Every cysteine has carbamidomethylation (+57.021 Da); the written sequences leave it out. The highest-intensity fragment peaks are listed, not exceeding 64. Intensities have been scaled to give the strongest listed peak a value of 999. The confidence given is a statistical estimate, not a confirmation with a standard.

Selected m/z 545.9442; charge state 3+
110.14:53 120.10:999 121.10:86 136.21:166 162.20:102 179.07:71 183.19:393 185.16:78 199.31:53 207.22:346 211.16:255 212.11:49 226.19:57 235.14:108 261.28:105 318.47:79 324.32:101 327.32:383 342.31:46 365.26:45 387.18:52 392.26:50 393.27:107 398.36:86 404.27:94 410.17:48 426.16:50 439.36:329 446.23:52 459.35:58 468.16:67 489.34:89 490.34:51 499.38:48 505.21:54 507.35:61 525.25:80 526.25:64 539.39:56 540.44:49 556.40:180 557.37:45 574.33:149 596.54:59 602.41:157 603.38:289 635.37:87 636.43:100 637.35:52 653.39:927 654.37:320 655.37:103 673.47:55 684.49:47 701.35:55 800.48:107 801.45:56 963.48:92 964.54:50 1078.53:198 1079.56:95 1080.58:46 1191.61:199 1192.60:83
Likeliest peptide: FSPIIDYFPGTHNK, very high, 99%
Elemental formula: C78H110N18O21
Calculated monoisotopic mass: 1634.8093 Da
Cleavages seen: 10 of 13
Protein match: Cytochrome P450 2C9 (CYP2C9, P11712)
Location: 219-232
Organism: Homo sapiens
Neutral mass: 1634.811 Da
Specificity: one end was not made by the enzyme
Matched peaks: 120.10 (Imm-F), 653.39 (y6), 327.32 (y6++), 207.22 (a2), 654.37 (y6 iso1), 1191.61 (y10), 1078.53 (y9), 556.40 (y5), 136.21 (Imm-Y), 235.14 (b2), 800.48 (y7), 261.28 (y2), 636.43 (y6-NH3), 1079.56 (y9 iso1), 963.48 (y8), 635.37 (y6-H2O), 398.36 (y3), 1192.60 (y10 iso1), 596.54 (y10++), 801.45 (y7 iso1), 701.35 (y12++), 673.47 (b6), 110.14 (Imm-H), 637.35 (y6-NH3 iso1), 964.54 (y8 iso1), 499.38 (y4), 557.37 (y5 iso1)

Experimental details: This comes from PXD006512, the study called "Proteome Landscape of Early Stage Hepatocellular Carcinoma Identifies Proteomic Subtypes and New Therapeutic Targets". Species of origin: Homo sapiens. Proteins were subjected to digestion with trypsin. Instrument: Orbitrap Fusion (fragmentation by HCD). MS2 resolution: low (0.5 m/z tolerance).